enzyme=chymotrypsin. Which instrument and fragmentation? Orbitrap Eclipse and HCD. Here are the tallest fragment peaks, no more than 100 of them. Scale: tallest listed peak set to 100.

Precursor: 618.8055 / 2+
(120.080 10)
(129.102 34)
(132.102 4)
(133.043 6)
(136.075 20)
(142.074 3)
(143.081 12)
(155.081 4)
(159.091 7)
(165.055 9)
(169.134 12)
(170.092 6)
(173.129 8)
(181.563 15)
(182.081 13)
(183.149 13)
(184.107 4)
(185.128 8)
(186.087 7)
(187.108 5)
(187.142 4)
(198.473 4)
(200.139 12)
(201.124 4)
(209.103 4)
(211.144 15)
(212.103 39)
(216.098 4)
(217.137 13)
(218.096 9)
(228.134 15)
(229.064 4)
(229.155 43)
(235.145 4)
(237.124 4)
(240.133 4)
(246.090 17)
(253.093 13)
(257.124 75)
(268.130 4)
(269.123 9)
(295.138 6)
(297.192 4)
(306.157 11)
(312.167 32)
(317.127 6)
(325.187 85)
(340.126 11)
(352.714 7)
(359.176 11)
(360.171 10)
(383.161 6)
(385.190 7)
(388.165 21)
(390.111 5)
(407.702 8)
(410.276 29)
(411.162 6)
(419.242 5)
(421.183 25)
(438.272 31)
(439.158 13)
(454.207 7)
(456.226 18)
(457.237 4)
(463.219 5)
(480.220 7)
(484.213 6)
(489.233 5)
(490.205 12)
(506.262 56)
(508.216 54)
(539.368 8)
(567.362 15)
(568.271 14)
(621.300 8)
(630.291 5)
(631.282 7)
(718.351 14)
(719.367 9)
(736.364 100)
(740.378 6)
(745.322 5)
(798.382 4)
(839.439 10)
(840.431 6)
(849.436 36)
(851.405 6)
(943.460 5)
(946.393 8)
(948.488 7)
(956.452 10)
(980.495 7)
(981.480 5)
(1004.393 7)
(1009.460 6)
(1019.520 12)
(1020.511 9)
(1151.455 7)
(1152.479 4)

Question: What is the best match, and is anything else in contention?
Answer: AANMIPAHDSPL 0.99

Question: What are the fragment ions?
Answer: y1 (132.102) | b2 (143.081) | y2-H2O (211.144) | y2 (229.155) | b3 (257.124) | int PAH (306.157) | int ANM (317.127) | int HDS (340.126) | int NMI (359.176) | a4 (360.171) | b4 (388.165) | int AHDS (411.162) | int IPAH (419.242) | int PAHD (421.183) | int NMIP (456.226) | int PAHDS (508.216) | y5 (568.271) | y6-H2O (621.300) | y7-H2O (718.351) | y7 (736.364) | y9 (980.495)

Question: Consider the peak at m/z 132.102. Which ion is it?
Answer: It is y1 at m/z 132.102: the last residue (L), charge 1+.